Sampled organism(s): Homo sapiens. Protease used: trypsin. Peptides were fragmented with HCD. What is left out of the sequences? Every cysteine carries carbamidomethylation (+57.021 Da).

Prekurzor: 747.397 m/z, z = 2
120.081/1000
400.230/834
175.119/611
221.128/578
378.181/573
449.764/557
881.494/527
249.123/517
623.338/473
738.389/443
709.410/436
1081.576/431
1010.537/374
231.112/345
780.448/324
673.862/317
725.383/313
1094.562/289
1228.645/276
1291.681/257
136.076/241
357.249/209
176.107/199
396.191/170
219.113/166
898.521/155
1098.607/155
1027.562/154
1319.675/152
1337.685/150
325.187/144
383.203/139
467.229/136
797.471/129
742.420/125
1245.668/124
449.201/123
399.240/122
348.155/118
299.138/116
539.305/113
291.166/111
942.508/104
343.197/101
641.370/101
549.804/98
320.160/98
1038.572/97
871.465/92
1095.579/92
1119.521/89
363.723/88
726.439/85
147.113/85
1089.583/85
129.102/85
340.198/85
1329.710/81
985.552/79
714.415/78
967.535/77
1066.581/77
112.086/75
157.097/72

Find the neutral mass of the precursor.
Using (m/z − 1.00728) × 2, the mass is 1492.779 Da.

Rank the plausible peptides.
FTFAETAGLRPGAR
ID confidence: 0.99
Not ruled out: none found

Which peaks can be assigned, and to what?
[(112.086, "R-NH3 immonium"), (120.081, "F immonium"), (175.119, "y1"), (219.113, "internal-FA"), (221.128, "a2"), (231.112, "b2-H2O"), (249.123, "b2"), (320.160, "internal-TFA"), (343.197, "internal-TAGL"), (348.155, "internal-FAE"), (363.723, "y7²⁺"), (378.181, "b3-H2O"), (383.203, "y4-NH3"), (396.191, "b3"), (399.240, "y8²⁺"), (400.230, "y4"), (449.201, "internal-TFAE"), (449.764, "y9²⁺"), (467.229, "b4"), (539.305, "y5-NH3"), (549.804, "y11²⁺"), (623.338, "y12²⁺"), (673.862, "y13²⁺"), (709.410, "y7-NH3"), (726.439, "y7"), (738.389, "p-H2O²⁺"), (780.448, "y8-NH3"), (797.471, "y8"), (881.494, "y9-NH3"), (898.521, "y9"), (1010.537, "y10-NH3"), (1027.562, "y10"), (1081.576, "y11-NH3"), (1094.562, "b10"), (1098.607, "y11"), (1228.645, "y12-NH3"), (1245.668, "y12"), (1291.681, "a13"), (1319.675, "b13")]

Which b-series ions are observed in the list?
b2, b3, b4, b10 and b13.

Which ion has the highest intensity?
That peak, m/z 120.081, is F immonium: the immonium ion of phenylalanine.

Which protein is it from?
Signal-induced proliferation-associated protein 1 (SIPA1, Q96FS4), residues 714 to 727.